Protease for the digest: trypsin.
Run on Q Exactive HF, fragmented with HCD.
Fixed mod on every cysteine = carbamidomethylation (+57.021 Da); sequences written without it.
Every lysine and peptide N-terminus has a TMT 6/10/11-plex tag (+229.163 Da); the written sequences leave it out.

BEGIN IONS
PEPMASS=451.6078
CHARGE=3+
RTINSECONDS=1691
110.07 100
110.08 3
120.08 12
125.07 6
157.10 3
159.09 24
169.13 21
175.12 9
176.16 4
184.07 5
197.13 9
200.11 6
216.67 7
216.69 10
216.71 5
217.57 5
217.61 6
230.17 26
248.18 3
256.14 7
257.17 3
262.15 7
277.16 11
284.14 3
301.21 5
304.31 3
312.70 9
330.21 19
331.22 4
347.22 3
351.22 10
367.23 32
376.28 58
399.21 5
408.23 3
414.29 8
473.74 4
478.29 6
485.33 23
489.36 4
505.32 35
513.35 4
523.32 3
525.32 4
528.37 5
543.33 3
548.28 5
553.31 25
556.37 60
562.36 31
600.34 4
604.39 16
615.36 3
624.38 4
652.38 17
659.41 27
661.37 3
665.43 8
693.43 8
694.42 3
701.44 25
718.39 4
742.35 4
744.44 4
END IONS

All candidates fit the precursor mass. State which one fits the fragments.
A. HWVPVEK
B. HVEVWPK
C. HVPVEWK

A, that is, HWVPVEK.

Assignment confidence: very high, 98%
Peak labels:
ion	m/z
y1 +K	376.28
y2 +E	505.32
y3 +V	604.39
y4 +P	701.44
y4^2	351.22
b1 +H	367.23
b2 +W	553.31
b2^2	277.16
b3 +V	652.38
a2	525.32
a3	624.38
int(VP-CO)	169.13
int(VP)	197.13
H immonium	110.07
W immonium	159.09
cleaved tag	230.17